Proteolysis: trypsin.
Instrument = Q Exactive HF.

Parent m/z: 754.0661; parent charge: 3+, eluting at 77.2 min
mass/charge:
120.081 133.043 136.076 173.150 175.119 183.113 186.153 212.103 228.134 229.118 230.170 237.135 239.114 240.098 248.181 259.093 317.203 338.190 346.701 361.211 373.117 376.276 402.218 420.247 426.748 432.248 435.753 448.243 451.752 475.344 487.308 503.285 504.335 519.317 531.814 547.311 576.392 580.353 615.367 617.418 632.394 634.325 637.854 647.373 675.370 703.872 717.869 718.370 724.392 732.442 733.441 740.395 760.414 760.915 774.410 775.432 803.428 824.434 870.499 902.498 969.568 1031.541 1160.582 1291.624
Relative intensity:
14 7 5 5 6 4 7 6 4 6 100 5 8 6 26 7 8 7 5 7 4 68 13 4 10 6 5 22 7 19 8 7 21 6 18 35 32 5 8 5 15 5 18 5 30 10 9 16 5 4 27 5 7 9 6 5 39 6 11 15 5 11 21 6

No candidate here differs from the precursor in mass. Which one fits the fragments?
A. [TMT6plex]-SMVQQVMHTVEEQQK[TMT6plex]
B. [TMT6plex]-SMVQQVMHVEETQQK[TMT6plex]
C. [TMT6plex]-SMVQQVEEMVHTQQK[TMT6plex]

[TMT6plex]-SMVQQVEEMVHTQQK[TMT6plex], option C.

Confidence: 99%
Peak labels:
m/z 228.134: internal VQ
m/z 229.118: internal VE
m/z 230.170: cleaved tag
m/z 237.135: internal VH
m/z 239.114: internal HT
m/z 259.093: internal EE
m/z 317.203: b1
m/z 376.276: y1
m/z 420.247: a2
m/z 426.748: y5-H2O++
m/z 435.753: y5++
m/z 448.243: b2
m/z 487.308: y2-NH3
m/z 504.335: y2
m/z 519.317: a3
m/z 547.311: b3
m/z 615.367: y3-NH3
m/z 632.394: y3
m/z 647.373: a4
m/z 675.370: b4
m/z 733.441: y4
m/z 775.432: a5
m/z 803.428: b5
m/z 870.499: y5
m/z 902.498: b6
m/z 969.568: y6
m/z 1031.541: b7
m/z 1160.582: b8
m/z 1291.624: b9